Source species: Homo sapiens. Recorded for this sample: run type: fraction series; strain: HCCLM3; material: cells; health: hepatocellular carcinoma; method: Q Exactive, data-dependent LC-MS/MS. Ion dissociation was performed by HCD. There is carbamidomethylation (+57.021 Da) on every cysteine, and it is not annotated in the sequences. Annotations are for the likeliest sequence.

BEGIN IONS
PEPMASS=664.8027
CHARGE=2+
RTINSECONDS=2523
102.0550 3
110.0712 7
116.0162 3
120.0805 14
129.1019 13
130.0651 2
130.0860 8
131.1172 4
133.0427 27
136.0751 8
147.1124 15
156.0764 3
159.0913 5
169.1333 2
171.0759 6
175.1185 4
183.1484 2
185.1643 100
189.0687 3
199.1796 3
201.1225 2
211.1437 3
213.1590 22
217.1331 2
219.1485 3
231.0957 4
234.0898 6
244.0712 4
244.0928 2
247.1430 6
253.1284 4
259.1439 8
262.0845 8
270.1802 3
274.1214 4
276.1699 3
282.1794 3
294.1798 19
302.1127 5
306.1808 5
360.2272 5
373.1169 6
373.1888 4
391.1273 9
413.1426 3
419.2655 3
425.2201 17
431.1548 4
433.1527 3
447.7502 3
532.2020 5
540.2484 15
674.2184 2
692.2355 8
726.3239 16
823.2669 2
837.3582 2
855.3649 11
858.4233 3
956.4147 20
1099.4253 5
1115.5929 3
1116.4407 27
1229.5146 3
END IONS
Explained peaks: 147.1124: y1, 294.1798: y2, 425.2201: y3, 540.2484: y4, 726.3239: y5, 855.3649: y6, 956.4147: y7, 1116.4407: y8, 213.1590: b2, 373.1888: b3, 129.1019: y1-H2O, 130.0860: y1-NH3, 276.1699: y2-H2O, 837.3582: y6-H2O, 1099.4253: y8-NH3, 185.1643: a2, 231.0957: internal TE, 234.0898: internal CT-CO, 262.0845: internal CT, 274.1214: internal IC, 302.1127: internal WD, 373.1169: internal CTE-H2O, 391.1273: internal CTE, 413.1426: internal EWD-H2O, 431.1548: internal EWD, 433.1527: internal WDM, 532.2020: internal TEWD, 102.0550: immonium E, 120.0805: immonium F, 133.0427: immonium C(cam), 159.0913: immonium W
Interpretation: VICTEWDMFK
Probability: 99%
Molecular formula: C60H89N13O17S2
Precursor error: -2.4 ppm
Explained intensity: 76%
Backbone bonds with an ion: 8 of 9
Protein: UDP-glucose 6-dehydrogenase (UGDH, O60701)
Position in protein: 412-421
Neutral mass: 1327.591 Da
Residues the ladder does not order: V1-I2